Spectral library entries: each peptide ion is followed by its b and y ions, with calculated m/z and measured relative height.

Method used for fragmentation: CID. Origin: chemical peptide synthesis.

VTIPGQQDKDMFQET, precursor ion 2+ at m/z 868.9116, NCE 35
249.108 1 y2
314.207 2 b3
377.167 15 y3
411.260 10 b4
468.282 1 b5
484.264 1 b9(2+)
507.216 5 y8(2+)
524.235 18 y4
571.245 3 y9(2+)
596.340 6 b6
607.298 4 b11(2+)
635.274 8 y10(2+)
655.276 15 y5
663.785 2 y11(2+)
680.832 20 b12(2+)
712.312 999 y12(2+)
724.399 9 b7
744.861 96 b13(2+)
768.854 170 y13(2+)
770.303 11 y6
809.383 223 b14(2+)
819.377 4 y14(2+)
839.426 8 b8
898.398 15 y7
967.521 7 b9
1013.424 19 y8
1082.548 17 b10
1141.483 19 y9
1213.588 60 b11
1269.542 3 y10
1326.563 9 y11
1360.657 76 b12
1423.616 73 y12
1488.715 34 b13
1536.700 2 y13

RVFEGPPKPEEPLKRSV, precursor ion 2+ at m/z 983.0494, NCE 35
361.219 45 y3
403.245 59 b3
456.259 4 b8(2+)
479.272 5 y8(2+)
489.314 28 y4
527.798 5 y9(2+)
532.288 565 b4
569.306 13 b10(2+)
589.309 160 b5
602.398 9 y5
640.372 8 y11(2+)
682.354 77 b12(2+)
686.362 21 b6
688.898 22 y12(2+)
699.451 999 y6
717.409 31 y13(2+)
738.896 32 b13(2+)
781.930 12 y14(2+)
783.415 21 b7
802.943 145 b14(2+)
828.494 463 y7
855.465 70 y15(2+)
880.994 299 b15(2+)
904.999 71 y16(2+)
911.510 355 b8
957.536 41 y8
1008.562 12 b9
1054.589 275 y9
1137.605 592 b10
1182.684 20 y10
1266.648 984 b11
1279.737 82 y11
1363.700 5 b12
1376.790 215 y12
1433.811 730 y13
1476.785 46 b13
1562.854 30 y14
1604.880 80 b14
1709.922 48 y15
1808.990 23 y16

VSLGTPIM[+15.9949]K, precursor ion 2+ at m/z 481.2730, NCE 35
147.113 28 y1
187.108 234 b2
252.646 3 y4(2+)
294.148 87 y2
300.192 34 b3
303.170 7 y5(2+)
331.681 3 y6(2+)
357.213 79 b4
388.223 611 y7(2+)
407.232 10 y3
431.739 139 y8(2+)
458.261 126 b5
504.285 664 y4
555.314 2 b6
605.333 234 y5
662.354 999 y6
668.398 11 b7
775.438 673 y7
815.433 63 b8
862.470 164 y8

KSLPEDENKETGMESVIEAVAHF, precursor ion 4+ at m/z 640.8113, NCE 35
216.134 1 b2
237.129 1 y4(2+)
272.648 2 y5(2+)
278.160 1 b5(2+)
303.145 10 y2
329.218 2 b3
337.169 3 y6(2+)
374.182 14 y3
393.711 17 y7(2+)
400.195 1 b7(2+)
424.542 1 b11(3+)
426.271 1 b4
443.245 2 y8(2+)
443.549 2 b12(3+)
457.217 1 b8(2+)
473.251 32 y4
487.229 2 b13(3+)
521.264 2 b9(2+)
530.243 4 b14(3+)
544.288 33 y5
549.940 3 y15(3+)
551.282 3 y10(2+)
555.314 2 b5
559.254 10 b15(3+)
585.786 11 b10(2+)
587.954 4 y16(3+)
592.277 20 b16(3+)
629.972 39 b17(3+)
636.309 1 b11(2+)
664.820 4 b12(2+)
669.311 2 y18(3+)
670.341 2 b6
673.330 84 y6
712.325 1 y19(3+)
730.340 48 b13(2+)
753.367 30 b21(3+)
760.359 4 y14(2+)
786.414 43 y7
794.862 15 b14(2+)
799.383 999 b7
811.381 7 y22(3+)
824.406 3 y15(2+)
838.378 35 b15(2+)
881.427 1 y16(2+)
885.483 2 y8
887.912 98 b16(2+)
913.426 1 b8
944.454 21 b17(2+)
945.949 4 y17(2+)
972.515 2 y9
1003.462 1 y18(2+)
1008.975 16 b18(2+)
1044.494 16 b19(2+)
1094.028 1 b20(2+)
1101.557 1 y10
1116.510 1 y20(2+)
1129.547 4 b21(2+)
1170.564 1 b10
1198.076 1 b22(2+)
1232.598 1 y11
1289.620 1 y12

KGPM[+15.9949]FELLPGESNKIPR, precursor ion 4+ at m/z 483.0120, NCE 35
171.788 1 y4(3+)
175.119 2 y1
186.124 1 b2
193.132 1 y3(2+)
215.610 1 b4(2+)
238.813 1 y6(3+)
257.179 1 y4(2+)
272.172 3 y2
281.828 1 y7(3+)
283.176 1 b3
289.144 1 b5(2+)
314.200 1 y5(2+)
333.186 192 y9(3+)
353.665 25 b6(2+)
357.716 1 y6(2+)
370.880 27 y10(3+)
385.256 3 y3
408.575 14 y11(3+)
410.207 26 b7(2+)
422.238 2 y7(2+)
430.212 6 b4
450.749 16 y8(2+)
466.749 134 b8(2+)
499.275 999 y9(2+)
513.351 2 y4
515.276 4 b9(2+)
515.597 4 b14(3+)
553.292 2 b15(3+)
555.817 50 y10(2+)
577.280 13 b5
581.975 7 y15(3+)
600.982 7 y16(3+)
608.308 2 b11(2+)
612.359 53 y11(2+)
627.394 2 y5
651.824 2 b12(2+)
676.880 3 y12(2+)
706.323 12 b6
714.426 1 y6
750.414 2 y13(2+)
772.893 1 b14(2+)
819.407 61 b7
829.435 1 b15(2+)
843.468 1 y7
900.490 1 y8
932.491 25 b8
1029.544 1 b9

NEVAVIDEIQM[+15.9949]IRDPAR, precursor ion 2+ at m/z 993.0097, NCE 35
343.161 999 b3
343.209 999 y3
414.198 45 b4
458.236 46 y4
513.267 50 b5
558.303 32 y9(2+)
614.337 32 y5
622.824 447 y10(2+)
626.351 25 b6
680.338 11 y11(2+)
727.421 22 y6
736.880 19 y12(2+)
741.378 60 b7
764.395 9 b13(2+)
786.414 20 y13(2+)
821.909 27 b14(2+)
821.933 27 y14(2+)
870.420 39 b8
870.435 39 b15(2+)
871.467 213 y15(2+)
874.456 13 y7
935.988 28 y16(2+)
1002.515 2 y8
1111.563 6 b10
1115.599 57 y9
1244.642 108 y10
1258.598 16 b11
1359.669 15 y11
1371.682 23 b12
1527.784 47 b13
1571.821 4 y13
1642.811 972 b14
1642.858 972 y14
1810.900 35 b16

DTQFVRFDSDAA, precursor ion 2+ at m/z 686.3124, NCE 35
217.082 5 b2
276.119 12 y3
345.140 36 b3
363.151 26 y4
374.193 1 b6(2+)
391.177 1 y7(2+)
478.178 15 y5
492.209 71 b4
505.241 11 b8(2+)
514.246 3 y9(2+)
548.757 19 b9(2+)
578.275 74 y10(2+)
591.277 110 b5
606.270 178 b10(2+)
625.246 73 y6
641.789 999 b11(2+)
747.378 115 b6
781.348 187 y7
880.416 89 y8
894.447 61 b7
1009.474 133 b8
1027.484 86 y9
1096.506 50 b9
1155.543 12 y10
1211.533 83 b10
1256.591 1 y11
1282.570 3 b11

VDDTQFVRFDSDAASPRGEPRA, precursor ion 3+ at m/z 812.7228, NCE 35
246.156 1 y2
330.130 2 b3
343.191 259 y6(2+)
343.209 259 y3
391.717 11 y7(2+)
431.177 3 b4
435.233 3 y8(2+)
470.752 33 y9(2+)
472.251 8 y4
481.241 1 b8(2+)
506.270 336 y10(2+)
529.273 9 y5
559.236 5 b5
607.300 124 y12(2+)
612.288 2 b10(2+)
664.813 4 y13(2+)
685.374 6 y6
706.304 14 b6
713.318 9 b12(2+)
738.347 31 y14(2+)
748.836 10 b13(2+)
805.373 4 b7
816.398 1 y15(2+)
827.871 1 b15(2+)
865.932 6 y16(2+)
869.459 17 y8
939.466 6 y17(2+)
940.496 106 y9
954.448 18 b17(2+)
961.474 15 b8
982.958 18 b18(2+)
1003.496 5 y18(2+)
1011.533 18 y10
1047.480 999 b19(2+)
1108.542 6 b9
1111.533 4 y20(2+)
1126.560 11 y11
1169.046 3 y21(2+)
1174.057 1 b21(2+)
1213.592 6 y12
1223.569 72 b10
1310.601 4 b11
1328.619 2 y13
1425.628 131 b12
1475.687 1 y14
1496.665 3 b13
1567.702 2 b14
1654.734 5 b15

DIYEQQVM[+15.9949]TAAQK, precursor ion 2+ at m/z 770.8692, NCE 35
229.118 17 b2
275.171 63 y2
333.168 2 y6(2+)
346.208 258 y3
392.182 81 b3
417.246 151 y4
510.761 95 y9(2+)
518.293 282 y5
521.224 148 b4
575.282 61 y10(2+)
649.283 120 b5
656.814 999 y11(2+)
665.329 459 y6
713.356 148 y12(2+)
764.397 104 y7
777.341 38 b6
876.410 293 b7
892.456 332 y8
1020.514 374 y9
1023.445 170 b8
1124.493 98 b9
1149.557 177 y10
1195.530 253 b10
1266.567 169 b11
1312.620 44 y11
1394.626 105 b12

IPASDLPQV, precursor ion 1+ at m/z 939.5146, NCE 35
282.181 10 b3
343.198 345 y3
369.213 19 b4
456.282 240 y4
484.240 591 b5
571.309 7 y5
597.324 999 b6
658.341 25 y6
694.377 43 b7
729.378 12 y7
822.436 250 b8
826.430 165 y8

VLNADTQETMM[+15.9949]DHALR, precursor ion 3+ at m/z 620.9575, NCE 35
175.119 1 y1
213.160 45 b2
288.203 3 y2
306.167 1 y5(2+)
327.203 27 b3
359.240 5 y3
379.684 4 y6(2+)
398.240 17 b4
445.205 5 y7(2+)
495.728 9 y8(2+)
496.299 15 y4
513.267 12 b5
560.250 11 y9(2+)
624.279 1 y10(2+)
674.803 64 y11(2+)
732.316 163 y12(2+)
742.373 2 b7
767.835 168 y13(2+)
787.335 2 b14(2+)
824.856 999 y14(2+)
843.877 4 b15(2+)
871.416 3 b8
881.398 67 y15(2+)
889.402 2 y7
972.463 2 b9
990.450 4 y8
1103.504 3 b10
1119.492 1 y9
1247.551 1 y10
1250.539 1 b11
1365.566 1 b12